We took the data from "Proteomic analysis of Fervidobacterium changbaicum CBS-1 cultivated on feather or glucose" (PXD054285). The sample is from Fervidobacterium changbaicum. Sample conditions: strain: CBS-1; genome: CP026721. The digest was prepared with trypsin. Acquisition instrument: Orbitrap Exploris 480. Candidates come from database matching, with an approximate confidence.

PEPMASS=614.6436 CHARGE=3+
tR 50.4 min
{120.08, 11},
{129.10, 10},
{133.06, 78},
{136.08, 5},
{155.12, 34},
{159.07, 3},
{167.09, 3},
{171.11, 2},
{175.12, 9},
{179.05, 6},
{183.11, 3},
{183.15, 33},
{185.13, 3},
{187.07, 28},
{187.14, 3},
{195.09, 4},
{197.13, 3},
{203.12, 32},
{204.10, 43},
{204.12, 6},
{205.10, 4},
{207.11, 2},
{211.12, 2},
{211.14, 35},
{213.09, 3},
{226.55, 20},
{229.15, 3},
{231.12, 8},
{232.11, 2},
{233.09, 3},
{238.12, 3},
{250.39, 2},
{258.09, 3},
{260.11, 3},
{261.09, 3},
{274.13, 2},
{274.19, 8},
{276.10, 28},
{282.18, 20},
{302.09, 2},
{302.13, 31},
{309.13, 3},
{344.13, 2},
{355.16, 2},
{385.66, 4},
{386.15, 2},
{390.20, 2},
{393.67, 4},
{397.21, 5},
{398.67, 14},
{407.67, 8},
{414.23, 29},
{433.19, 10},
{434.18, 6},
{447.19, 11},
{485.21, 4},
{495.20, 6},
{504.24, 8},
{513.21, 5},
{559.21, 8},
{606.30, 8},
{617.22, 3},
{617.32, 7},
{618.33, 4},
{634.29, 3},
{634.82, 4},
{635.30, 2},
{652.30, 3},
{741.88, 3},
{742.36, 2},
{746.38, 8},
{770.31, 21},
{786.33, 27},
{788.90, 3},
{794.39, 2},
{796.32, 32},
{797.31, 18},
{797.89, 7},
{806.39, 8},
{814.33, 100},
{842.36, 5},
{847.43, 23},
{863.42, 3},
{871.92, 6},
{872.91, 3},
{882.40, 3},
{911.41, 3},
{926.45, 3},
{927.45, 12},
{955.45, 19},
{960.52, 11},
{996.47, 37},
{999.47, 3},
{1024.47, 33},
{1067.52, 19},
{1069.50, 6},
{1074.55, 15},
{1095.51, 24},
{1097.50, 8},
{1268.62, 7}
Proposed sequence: VMETIGHNITELNNTR - near certain
PTMs: none; Chemical formula: C76H128N24O27S; Error: -0.6 ppm; Matched intensity: 16%; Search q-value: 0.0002; Observed mass: 1840.909 Da
Ion assignments: 175.12 (y1), 203.12 (a2), 231.12 (b2), 390.20 (y3), 433.19 (b8-NH3++), 504.24 (y4), 606.30 (y10++), 617.32 (y5), 634.82 (y11++), 741.88 (y13++), 746.38 (y6), 797.89 (y14-NH3++), 806.39 (y14++), 847.43 (y7), 863.42 (y15-NH3++), 871.92 (y15++), 882.40 (b8), 960.52 (y8), 1074.55 (y9), 1268.62 (y11)